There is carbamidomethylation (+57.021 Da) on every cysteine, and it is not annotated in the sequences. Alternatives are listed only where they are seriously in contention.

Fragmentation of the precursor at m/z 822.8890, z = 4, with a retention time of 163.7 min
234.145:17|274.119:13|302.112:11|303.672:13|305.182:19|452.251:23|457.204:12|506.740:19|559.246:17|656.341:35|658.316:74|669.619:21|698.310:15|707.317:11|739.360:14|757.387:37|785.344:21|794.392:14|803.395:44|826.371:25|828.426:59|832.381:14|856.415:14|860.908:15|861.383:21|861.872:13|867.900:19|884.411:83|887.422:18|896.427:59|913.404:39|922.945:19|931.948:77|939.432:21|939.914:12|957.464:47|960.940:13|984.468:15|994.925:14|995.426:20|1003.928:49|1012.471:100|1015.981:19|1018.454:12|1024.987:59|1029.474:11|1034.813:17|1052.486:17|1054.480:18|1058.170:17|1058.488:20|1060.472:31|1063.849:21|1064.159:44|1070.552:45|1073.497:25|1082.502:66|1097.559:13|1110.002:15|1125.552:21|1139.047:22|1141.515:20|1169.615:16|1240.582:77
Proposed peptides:
#1 VSAERDPEQIDWAADGVEIVLEATGFFASK, carrying a calcium ion in place of two protons (+37.947 Da) at an undetermined site, 90%
Protein: Glyceraldehyde-3-phosphate dehydrogenase (gapC, Q8DVV3)
Position in protein: 74-103
Species: Streptococcus mutans
Ion assignments: 234.145 = y2 +SK | 305.182 = y3 +A | 452.251 = y4 +F | 656.341 = y6 +GF | 757.387 = y7 +T | 828.426 = y8 +A | 957.464 = y9 +E | 1070.552 = y10 +L | 1169.615 = y11 +V | 803.395 = y15++ | 860.908 = y16++ +D | 896.427 = y17++ +A | 931.948 = y18++ +A | 1024.987 = y19++ +W | 1082.502 = y20++ +D | 1139.047 = y21++ +I | 1034.813 = y28+++ | 658.316 = b6 | 884.411 = b8 +PE | 1012.471 = b9 +Q | 506.740 = b9++ | 1125.552 = b10 +I | 1240.582 = b11 +D | 1003.928 = b18++ | 1060.472 = b19++ +I | 1110.002 = b20++ +V | 794.392 = y15-H2O++ | 887.422 = y17-H2O++ | 922.945 = y18-H2O++ | 1015.981 = y19-H2O++ | 1073.497 = y20-H2O++ | 994.925 = b18-H2O++ | 856.415 = a8 | 1097.559 = a10 | 274.119 = int. DW-CO | 302.112 = int. DW | 995.426 = b18-H2O++ M+1

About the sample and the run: Sample: Streptococcus mutans serotype C. The digestion used trypsin. Data were collected on Q Exactive HF.